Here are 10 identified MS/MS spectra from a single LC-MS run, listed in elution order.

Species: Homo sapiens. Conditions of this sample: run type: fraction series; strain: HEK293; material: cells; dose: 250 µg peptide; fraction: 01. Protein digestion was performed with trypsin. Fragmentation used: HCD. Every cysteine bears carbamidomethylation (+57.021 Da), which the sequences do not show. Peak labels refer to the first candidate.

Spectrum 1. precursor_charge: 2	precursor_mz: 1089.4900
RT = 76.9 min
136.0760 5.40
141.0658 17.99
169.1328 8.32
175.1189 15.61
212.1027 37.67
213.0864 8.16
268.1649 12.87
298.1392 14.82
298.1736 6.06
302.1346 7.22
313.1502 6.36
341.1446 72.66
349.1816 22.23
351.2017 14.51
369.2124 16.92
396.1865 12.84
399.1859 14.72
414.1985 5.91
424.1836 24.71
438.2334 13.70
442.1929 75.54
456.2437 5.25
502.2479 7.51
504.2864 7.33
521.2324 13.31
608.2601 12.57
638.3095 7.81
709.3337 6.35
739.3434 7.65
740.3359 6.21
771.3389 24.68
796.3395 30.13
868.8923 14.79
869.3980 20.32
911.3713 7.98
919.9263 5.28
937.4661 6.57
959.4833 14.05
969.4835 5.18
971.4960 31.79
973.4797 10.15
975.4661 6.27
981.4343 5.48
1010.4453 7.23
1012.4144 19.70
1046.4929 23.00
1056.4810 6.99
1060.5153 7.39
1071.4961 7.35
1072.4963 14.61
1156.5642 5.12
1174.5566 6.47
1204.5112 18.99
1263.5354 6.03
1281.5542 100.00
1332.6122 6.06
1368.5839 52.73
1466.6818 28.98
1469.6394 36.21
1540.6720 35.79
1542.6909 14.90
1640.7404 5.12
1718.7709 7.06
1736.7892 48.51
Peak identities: y1 +R 175.1189 | y3 +SS 349.1816 | y5 +GD 521.2324 | y6 +S 608.2601 | y8 +ST 796.3395 | y9 +D 911.3713 | y10 +T 1012.4144 | y13 +PTA 1281.5542 | y14 +S 1368.5839 | y15 +T 1469.6394 | y16 +A 1540.6720 | y18 +PV 1736.7892 | y18(2+) 868.8923 | b1 +[Carbamyl]-P 141.0658 | b2 +A 212.1027 | b3 +E 341.1446 | b4 +T 442.1929 | b6 +PV 638.3095 | y13-18 1263.5354 | y18-18 1718.7709 | b4-18 424.1836 | a3 313.1502 | a4 414.1985 | PVA internal 268.1649 | TPV internal 298.1736 | AET internal 302.1346 | TPVA internal 369.2124 | AETP internal 399.1859 | PVATS internal 456.2437 | y18(2+)+i 869.3980
Proposed peptide: [Carbamyl]-PAETPVATSPTATDSTSGDSSR, 0.99
Monoisotopic mass: 2176.9720 Da
Mass error: -3.0 ppm
Share of listed intensity explained: 67%

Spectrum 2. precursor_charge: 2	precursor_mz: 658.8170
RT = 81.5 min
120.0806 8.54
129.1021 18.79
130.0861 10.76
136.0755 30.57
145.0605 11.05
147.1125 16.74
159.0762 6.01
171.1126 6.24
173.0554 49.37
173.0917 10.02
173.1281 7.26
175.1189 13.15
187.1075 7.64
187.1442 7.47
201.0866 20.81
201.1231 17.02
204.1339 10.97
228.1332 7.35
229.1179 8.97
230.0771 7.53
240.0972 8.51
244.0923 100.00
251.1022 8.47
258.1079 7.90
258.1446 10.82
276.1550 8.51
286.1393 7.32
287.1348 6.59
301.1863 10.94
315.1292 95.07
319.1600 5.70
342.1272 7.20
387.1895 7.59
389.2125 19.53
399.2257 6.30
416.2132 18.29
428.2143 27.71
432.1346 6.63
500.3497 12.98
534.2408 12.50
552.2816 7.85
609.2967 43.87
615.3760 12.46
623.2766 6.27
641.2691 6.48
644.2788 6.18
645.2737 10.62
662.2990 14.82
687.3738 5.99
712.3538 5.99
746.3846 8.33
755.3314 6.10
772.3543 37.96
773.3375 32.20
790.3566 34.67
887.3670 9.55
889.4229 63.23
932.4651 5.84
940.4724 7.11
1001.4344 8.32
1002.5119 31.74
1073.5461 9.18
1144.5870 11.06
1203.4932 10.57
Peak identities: y1 +K 147.1125 | y2 +E 276.1550 | y4 +EE 534.2408 | y5 +Q 662.2990 | y6 +Q 790.3566 | y7 +V 889.4229 | y8 +L 1002.5119 | y9 +A 1073.5461 | y10 +A 1144.5870 | b1 +[Carbamyl]-E 173.0554 | b2 +A 244.0923 | b3 +A 315.1292 | b4 +L 428.2143 | y1-18 129.1021 | y1-17 130.0861 | y2-18 258.1446 | y3-18 387.1895 | y5-17 645.2737 | y6-17 773.3375 | a1 145.0605 | a3 287.1348 | VQ internal 228.1332 | QE-18 internal 240.0972 | QE internal 258.1079
Proposed peptide: [Carbamyl]-EAALVQQEEEK, 0.99
Monoisotopic mass: 1315.6256 Da
Mass error: -4.7 ppm
Share of listed intensity explained: 57%

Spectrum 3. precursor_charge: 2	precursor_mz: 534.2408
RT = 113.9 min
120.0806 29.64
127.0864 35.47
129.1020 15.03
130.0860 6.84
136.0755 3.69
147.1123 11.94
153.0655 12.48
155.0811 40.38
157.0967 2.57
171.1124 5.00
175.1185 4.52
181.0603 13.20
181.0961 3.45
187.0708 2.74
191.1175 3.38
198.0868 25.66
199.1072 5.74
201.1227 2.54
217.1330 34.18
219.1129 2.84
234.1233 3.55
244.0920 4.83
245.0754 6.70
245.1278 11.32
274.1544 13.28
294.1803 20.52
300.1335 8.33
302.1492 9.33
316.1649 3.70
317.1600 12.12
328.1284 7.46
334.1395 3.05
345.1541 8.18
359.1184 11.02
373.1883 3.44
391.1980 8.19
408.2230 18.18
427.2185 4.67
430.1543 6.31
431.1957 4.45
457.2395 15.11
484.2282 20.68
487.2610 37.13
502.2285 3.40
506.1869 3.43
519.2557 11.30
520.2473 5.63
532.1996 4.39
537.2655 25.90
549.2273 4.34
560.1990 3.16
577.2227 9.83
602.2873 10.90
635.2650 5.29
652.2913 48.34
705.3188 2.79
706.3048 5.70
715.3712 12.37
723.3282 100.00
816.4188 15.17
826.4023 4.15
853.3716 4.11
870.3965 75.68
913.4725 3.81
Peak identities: y1 +K 147.1123 | y2 +F 294.1803 | y3 +N 408.2230 | y4 +E 537.2655 | y5 +D 652.2913 | y6 +A 723.3282 | y7 +F 870.3965 | y8(2+) +P 484.2282 | b2 +[Carbamyl]-GP 198.0868 | b3 +F 345.1541 | y1-18 129.1020 | y1-17 130.0860 | y3-17 391.1980 | y4-18 519.2557 | y5-17 635.2650 | y6-18 705.3188 | y6-17 706.3048 | y7-17 853.3716 | a3 317.1600 | AD internal 187.0708 | FA-28 internal 191.1175 | PF-28 internal 217.1330 | FA internal 219.1129 | EN internal 244.0920 | DE internal 245.0754 | PF internal 245.1278 | PFA internal 316.1649 | FAD internal 334.1395 | DEN internal 359.1184 | ADEN internal 430.1543 | DENF internal 506.1869 | immonium F 120.0806
Proposed peptide: [Carbamyl]-GPFADENFK, 0.99
Monoisotopic mass: 1066.4720 Da
Mass error: -4.6 ppm
Share of listed intensity explained: 64%

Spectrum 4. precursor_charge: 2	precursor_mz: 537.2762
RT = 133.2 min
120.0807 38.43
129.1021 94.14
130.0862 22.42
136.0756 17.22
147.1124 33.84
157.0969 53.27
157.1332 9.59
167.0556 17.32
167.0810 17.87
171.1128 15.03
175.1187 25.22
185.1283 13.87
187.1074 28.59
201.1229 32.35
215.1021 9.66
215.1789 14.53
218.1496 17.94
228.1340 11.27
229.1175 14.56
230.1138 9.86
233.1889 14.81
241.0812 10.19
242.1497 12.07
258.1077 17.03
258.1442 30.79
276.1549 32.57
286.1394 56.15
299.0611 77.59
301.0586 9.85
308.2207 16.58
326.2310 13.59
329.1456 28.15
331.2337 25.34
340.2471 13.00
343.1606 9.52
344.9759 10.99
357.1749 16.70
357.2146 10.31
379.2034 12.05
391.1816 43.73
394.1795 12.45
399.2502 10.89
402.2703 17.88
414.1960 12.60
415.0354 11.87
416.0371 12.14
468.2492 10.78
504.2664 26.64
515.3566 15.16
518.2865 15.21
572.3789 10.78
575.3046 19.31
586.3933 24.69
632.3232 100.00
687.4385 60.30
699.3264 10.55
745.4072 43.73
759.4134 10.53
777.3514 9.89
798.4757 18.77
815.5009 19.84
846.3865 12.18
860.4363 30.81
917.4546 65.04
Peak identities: y1 +K 147.1124 | y2 +E 276.1549 | y3 +D 391.1816 | y4 +I 504.2664 | y5 +A 575.3046 | y6 +G 632.3232 | y7 +L 745.4072 | y8 +D 860.4363 | y9 +G 917.4546 | b1 +[Carbamyl]-L 157.0969 | b3 +GD 329.1456 | y1-17 130.0862 | y2-18 258.1442 | a1 129.1021 | AI-28 internal 157.1332 | LG internal 171.1128 | AI internal 185.1283 | DL-28 internal 201.1229 | DL internal 229.1175 | LGA internal 242.1497 | GDL internal 286.1394 | GDLG internal 343.1606 | DLGA internal 357.1749
Proposed peptide: [Carbamyl]-LGDLGAIDEK, 0.99
Monoisotopic mass: 1072.5401 Da
Mass error: -2.1 ppm
Share of listed intensity explained: 52%

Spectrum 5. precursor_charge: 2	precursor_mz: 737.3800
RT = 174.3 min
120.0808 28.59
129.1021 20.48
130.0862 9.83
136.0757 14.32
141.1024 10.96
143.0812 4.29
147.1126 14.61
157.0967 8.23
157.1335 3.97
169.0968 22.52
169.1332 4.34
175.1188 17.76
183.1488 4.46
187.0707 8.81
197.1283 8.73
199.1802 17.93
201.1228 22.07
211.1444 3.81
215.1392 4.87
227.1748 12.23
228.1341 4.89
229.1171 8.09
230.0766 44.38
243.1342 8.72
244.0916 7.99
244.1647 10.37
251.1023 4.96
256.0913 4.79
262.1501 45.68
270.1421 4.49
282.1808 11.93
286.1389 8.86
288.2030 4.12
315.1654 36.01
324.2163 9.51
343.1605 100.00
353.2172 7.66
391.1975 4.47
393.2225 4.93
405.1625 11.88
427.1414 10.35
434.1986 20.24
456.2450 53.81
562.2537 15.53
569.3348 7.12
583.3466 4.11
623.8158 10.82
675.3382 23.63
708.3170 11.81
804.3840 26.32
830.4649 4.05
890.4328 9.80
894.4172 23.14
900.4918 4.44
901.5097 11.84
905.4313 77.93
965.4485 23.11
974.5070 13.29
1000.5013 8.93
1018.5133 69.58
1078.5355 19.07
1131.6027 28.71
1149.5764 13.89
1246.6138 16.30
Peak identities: y1 +R 175.1188 | y2 +S 262.1501 | y4 +GD 434.1986 | y5 +Q 562.2537 | y6 +L 675.3382 | y7 +E 804.3840 | y8 +T 905.4313 | y9 +L 1018.5133 | y10 +L 1131.6027 | b2 +[Carbamyl]-GE 230.0766 | b3 +I 343.1605 | b4 +L 456.2450 | y9-18 1000.5013 | a3 315.1654 | LT-18 internal 197.1283 | IL-28 internal 199.1802 | LT internal 215.1392 | IL internal 227.1748 | EI internal 243.1342
Proposed peptide: [Carbamyl]-GEILLTELQGDSR, 0.99
Monoisotopic mass: 1472.7471 Da
Mass error: -1.1 ppm
Share of listed intensity explained: 57%

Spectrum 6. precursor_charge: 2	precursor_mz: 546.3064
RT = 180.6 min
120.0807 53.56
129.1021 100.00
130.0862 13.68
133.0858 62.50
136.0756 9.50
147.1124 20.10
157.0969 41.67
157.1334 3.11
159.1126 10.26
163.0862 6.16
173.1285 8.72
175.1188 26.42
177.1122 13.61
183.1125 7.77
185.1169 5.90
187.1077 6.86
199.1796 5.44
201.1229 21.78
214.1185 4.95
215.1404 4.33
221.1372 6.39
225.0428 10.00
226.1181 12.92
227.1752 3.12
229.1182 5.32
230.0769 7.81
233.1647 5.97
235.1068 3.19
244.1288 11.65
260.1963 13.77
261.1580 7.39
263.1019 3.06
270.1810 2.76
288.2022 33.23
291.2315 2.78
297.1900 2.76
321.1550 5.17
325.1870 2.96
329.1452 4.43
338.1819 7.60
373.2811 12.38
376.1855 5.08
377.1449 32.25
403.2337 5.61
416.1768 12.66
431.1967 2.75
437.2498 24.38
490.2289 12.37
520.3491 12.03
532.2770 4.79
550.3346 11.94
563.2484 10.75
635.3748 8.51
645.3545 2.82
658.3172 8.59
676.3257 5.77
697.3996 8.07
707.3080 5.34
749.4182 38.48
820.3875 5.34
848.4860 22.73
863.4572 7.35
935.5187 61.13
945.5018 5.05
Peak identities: y1 +K 147.1124 | y2 +I 260.1963 | y3 +I 373.2811 | y4 +F 520.3491 | y5 +D 635.3748 | y6 +N 749.4182 | y7 +V 848.4860 | y8 +S 935.5187 | b1 +[Carbamyl]-I 157.0969 | b2 +S 244.1288 | b8 945.5018 | y1-17 130.0862 | b2-18 226.1181 | b3-18 325.1870 | a1 129.1021 | SV-28 internal 159.1126 | SV internal 187.1077 | II-28 internal 199.1796 | VN internal 214.1185 | II internal 227.1752 | ND internal 230.0769 | FI-28 internal 233.1647 | DF-28 internal 235.1068 | FI internal 261.1580 | DF internal 263.1019 | VND internal 329.1452 | DFI internal 376.1855 | NDF internal 377.1449 | SVND internal 416.1768 | NDFI internal 490.2289 | immonium F 120.0807
Proposed peptide: [Carbamyl]-ISVNDFIIK, 0.99
Monoisotopic mass: 1090.6023 Da
Mass error: -3.7 ppm
Share of listed intensity explained: 61%

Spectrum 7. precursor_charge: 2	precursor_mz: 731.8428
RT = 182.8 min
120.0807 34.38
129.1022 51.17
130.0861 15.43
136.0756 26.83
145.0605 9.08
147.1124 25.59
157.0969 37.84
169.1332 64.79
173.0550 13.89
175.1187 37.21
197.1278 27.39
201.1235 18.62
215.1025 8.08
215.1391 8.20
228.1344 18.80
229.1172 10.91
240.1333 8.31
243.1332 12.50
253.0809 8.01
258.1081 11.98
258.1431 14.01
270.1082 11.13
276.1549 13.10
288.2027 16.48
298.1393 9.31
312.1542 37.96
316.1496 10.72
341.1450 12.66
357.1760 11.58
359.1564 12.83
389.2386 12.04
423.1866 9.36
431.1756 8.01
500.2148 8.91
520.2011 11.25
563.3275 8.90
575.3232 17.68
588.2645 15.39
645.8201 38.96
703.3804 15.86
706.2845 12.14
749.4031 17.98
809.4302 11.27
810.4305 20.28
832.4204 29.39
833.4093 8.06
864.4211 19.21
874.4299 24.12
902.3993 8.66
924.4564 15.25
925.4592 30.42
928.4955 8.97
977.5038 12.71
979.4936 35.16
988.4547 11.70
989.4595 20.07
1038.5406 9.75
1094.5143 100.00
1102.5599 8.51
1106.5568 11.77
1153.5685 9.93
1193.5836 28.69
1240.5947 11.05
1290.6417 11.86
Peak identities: y1 +K 147.1124 | y2 +E 276.1549 | y3 +I 389.2386 | y4 +W 575.3232 | y5 +Q 703.3804 | y6 +E 832.4204 | y7 +F 979.4936 | y8 +D 1094.5143 | y9 +V 1193.5836 | y10 +P 1290.6417 | y10(2+) 645.8201 | b1 +[Carbamyl]-E 173.0550 | b2 +P 270.1082 | y1-18 129.1022 | y1-17 130.0861 | y2-18 258.1431 | a1 145.0605 | PVD internal 312.1542 | DFEQ internal 520.2011 | PVDFE internal 588.2645 | immonium F 120.0807
Proposed peptide: [Carbamyl]-EPVDFEQWIEK, 0.99
Monoisotopic mass: 1461.6776 Da
Mass error: -4.5 ppm
Share of listed intensity explained: 44%

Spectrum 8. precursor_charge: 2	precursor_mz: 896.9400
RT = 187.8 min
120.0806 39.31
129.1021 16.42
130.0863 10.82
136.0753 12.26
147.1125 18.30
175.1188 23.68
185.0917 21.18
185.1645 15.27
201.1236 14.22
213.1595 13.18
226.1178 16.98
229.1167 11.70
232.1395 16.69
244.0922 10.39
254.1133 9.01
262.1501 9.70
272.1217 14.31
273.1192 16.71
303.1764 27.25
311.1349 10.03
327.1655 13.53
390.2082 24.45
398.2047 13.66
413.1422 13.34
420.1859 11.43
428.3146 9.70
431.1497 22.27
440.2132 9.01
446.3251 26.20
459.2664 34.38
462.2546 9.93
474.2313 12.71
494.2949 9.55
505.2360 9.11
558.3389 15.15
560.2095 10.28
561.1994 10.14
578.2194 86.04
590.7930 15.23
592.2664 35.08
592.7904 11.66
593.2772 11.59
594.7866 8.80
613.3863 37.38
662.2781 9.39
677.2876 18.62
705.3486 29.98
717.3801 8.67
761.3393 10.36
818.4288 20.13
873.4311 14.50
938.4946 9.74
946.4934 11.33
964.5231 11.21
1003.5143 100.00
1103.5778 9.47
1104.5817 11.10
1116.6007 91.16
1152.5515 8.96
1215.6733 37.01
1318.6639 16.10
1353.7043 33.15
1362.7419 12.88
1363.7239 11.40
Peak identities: y1 +R 175.1188 | y2 +S 262.1501 | y3 +Q 390.2082 | y4 +D 505.2360 | y5 +S 592.2664 | y6 +L 705.3486 | y7 +I 818.4288 | y8 +Q 946.4934 | y9 +G 1003.5143 | y10 +I 1116.6007 | y11 +V 1215.6733 | y12 +F 1362.7419 | b4 431.1497 | b5 +F 578.2194 | b6 +V 677.2876 | b4-18 413.1422 | b5-18 560.2095 | b5-17 561.1994 | VI-28 internal 185.1645 | LS internal 201.1236 | VI internal 213.1595 | DQ internal 244.0922 | TGN internal 273.1192 | TGNF internal 420.1859 | immonium F 120.0806
Proposed peptide: [Carbamyl]-DTGNFVIGQILSDQSR, 0.99
Monoisotopic mass: 1791.8751 Da
Mass error: -5.4 ppm
Share of listed intensity explained: 54%

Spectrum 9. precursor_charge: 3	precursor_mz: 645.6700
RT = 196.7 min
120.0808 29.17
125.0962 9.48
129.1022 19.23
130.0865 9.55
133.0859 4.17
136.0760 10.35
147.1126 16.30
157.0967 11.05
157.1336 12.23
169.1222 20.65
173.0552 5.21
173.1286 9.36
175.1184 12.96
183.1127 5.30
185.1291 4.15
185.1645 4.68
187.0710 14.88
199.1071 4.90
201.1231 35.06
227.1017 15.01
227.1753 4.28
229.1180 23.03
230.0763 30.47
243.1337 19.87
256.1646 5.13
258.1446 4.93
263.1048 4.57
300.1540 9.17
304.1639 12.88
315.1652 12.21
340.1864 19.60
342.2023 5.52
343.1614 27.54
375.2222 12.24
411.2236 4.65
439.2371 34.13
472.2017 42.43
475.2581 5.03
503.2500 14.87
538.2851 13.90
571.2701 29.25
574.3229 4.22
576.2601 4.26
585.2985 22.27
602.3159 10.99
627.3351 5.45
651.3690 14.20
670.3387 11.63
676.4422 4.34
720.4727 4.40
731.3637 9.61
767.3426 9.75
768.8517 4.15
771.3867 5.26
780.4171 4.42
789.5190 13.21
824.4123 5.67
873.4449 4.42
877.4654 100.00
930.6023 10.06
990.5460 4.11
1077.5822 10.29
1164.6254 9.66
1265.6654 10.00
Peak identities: y1 +K 147.1126 | y3 +VE 375.2222 | y4 +Y 538.2851 | y5 +L 651.3690 | y6 +E 780.4171 | y7 +P 877.4654 | y7(2+) 439.2371 | y8 +L 990.5460 | y9 +S 1077.5822 | y10 +S 1164.6254 | y11 +T 1265.6654 | b2 +[Carbamyl]-GE 230.0763 | b3 +I 343.1614 | b4 +E 472.2017 | b5 +V 571.2701 | b6 +V 670.3387 | b7 +T 771.3867 | y1-18 129.1022 | y1-17 130.0865 | y2-18 258.1446 | a3 315.1652 | VT-28 internal 173.1286 | VT-18 internal 183.1127 | PE-28 internal 199.1071 | VT internal 201.1231 | PE internal 227.1017 | EV internal 229.1180 | EI internal 243.1337 | LPE internal 340.1864 | IEV internal 342.2023 | PELY internal 503.2500 | PELYV internal 602.3159 | PELYVE internal 731.3637 | immonium Y 136.0760
Proposed peptide: [Carbamyl]-GEIEVVTSSLPELYVEK, 0.99
Monoisotopic mass: 1933.9884 Da
Mass error: -0.1 ppm
Share of listed intensity explained: 69%

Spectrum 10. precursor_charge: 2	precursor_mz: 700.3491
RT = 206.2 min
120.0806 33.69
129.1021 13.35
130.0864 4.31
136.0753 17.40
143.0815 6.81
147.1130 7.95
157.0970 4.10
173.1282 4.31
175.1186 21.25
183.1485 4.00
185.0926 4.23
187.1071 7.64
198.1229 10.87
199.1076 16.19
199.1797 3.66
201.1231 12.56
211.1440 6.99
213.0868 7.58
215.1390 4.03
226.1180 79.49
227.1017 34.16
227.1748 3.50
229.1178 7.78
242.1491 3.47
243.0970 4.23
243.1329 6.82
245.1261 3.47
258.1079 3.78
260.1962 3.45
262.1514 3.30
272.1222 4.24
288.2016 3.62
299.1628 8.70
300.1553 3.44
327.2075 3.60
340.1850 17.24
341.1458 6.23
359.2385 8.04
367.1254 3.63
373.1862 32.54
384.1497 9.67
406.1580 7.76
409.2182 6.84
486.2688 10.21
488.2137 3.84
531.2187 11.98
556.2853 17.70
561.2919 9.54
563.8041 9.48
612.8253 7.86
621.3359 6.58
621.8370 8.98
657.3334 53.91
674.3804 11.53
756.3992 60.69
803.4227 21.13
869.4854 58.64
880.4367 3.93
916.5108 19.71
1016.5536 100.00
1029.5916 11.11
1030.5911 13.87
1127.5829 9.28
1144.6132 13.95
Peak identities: y1 +R 175.1186 | y2 +S 262.1514 | y3 +F 409.2182 | y4 +F 556.2853 | y5 +T 657.3334 | y6 +V 756.3992 | y7 +L 869.4854 | y8 +F 1016.5536 | y9 +Q 1144.6132 | y10(2+) +P 621.3359 | b3 +[Carbamyl]-DPQ 384.1497 | b4 +F 531.2187 | y2-17 245.1261 | y9-17 1127.5829 | y9-18(2+) 563.8041 | y10-17(2+) 612.8253 | b3-17 367.1254 | VT-28 internal 173.1282 | PQ-28 internal 198.1229 | VT internal 201.1231 | PQ internal 226.1180 | PQF internal 373.1862 | PQFL internal 486.2688 | immonium F 120.0806 | y10(2+)+i 621.8370
Proposed peptide: [Carbamyl]-DPQFLVTFFSR, 0.99
Monoisotopic mass: 1398.6932 Da
Mass error: -6.8 ppm
Share of listed intensity explained: 64%